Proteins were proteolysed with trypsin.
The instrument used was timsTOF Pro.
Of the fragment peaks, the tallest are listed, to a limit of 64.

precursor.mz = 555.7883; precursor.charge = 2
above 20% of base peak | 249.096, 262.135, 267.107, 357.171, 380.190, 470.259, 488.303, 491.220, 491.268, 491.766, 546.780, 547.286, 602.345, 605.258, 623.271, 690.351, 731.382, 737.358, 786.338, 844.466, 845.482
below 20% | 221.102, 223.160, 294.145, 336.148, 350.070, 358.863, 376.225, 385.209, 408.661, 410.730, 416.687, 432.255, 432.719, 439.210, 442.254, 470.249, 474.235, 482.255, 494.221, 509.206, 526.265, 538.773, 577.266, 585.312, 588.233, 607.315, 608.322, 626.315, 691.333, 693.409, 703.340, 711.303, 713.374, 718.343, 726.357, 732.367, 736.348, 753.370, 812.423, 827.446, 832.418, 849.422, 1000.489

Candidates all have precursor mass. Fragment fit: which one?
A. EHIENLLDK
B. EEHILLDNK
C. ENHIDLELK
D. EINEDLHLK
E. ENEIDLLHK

Candidate A, EHIENLLDK.

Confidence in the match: 99%
Marked peaks:
mz,ion
262.135,y2
488.303,y4
602.345,y5
731.382,y6
844.466,y7
491.268,y8++
267.107,b2
380.190,b3
623.271,b5
736.348,b6
849.422,b7
585.312,y5-NH3
713.374,y6-H2O
827.446,y7-NH3
482.255,y8-H2O++
249.096,b2-H2O
491.220,b4-H2O
605.258,b5-H2O
718.343,b6-H2O
832.418,b7-NH3
546.780,parent-H2O++
547.286,parent-NH3++
357.171,int IEN
470.259,int IENL